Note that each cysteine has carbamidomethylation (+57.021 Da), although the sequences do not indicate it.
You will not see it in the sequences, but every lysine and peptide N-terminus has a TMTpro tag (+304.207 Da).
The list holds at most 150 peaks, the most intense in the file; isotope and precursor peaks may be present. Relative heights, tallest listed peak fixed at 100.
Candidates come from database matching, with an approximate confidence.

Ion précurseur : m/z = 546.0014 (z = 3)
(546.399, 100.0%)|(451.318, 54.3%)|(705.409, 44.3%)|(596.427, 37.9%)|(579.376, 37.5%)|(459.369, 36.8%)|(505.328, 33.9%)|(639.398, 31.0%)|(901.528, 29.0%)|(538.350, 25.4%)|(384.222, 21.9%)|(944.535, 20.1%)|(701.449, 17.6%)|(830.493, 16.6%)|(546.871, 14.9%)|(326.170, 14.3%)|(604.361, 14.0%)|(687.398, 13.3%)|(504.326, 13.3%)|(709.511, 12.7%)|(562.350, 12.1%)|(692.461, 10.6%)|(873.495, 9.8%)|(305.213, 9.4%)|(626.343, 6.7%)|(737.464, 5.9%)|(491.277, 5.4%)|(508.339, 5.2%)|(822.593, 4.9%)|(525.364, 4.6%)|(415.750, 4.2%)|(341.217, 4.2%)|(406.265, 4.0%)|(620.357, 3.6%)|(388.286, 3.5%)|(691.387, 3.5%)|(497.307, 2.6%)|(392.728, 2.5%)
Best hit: GEITPAAIQK
ID confidence: 99%
PTMs: only the fixed ones; Chemical formula: C61[13C]14H128N14[15N]4O21; Theoretical neutral mass: 1634.9853 Da; Mass error: -1.8 ppm; Bonds covered: 7 of 9; Protein: Protein SSXT (SS18, Q15532); Location: 14-23; Protein's organism: Homo sapiens; Order taken from the database: G1-E2, P5-A6
Annotation: 305.213 is tag ion; 384.222 is internal AAIQ; 451.318 is y1; 491.277 is b2; 562.350 is y2-NH3; 579.376 is y2; 604.361 is b3; 687.398 is b4-H2O; 692.461 is y3; 705.409 is b4; 873.495 is b6; 944.535 is b7

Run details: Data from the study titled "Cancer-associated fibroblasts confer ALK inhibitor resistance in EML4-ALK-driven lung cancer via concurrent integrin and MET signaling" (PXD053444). Sampled organism(s): Homo sapiens. Proteolytic enzyme: trypsin. Which instrument? Q Exactive.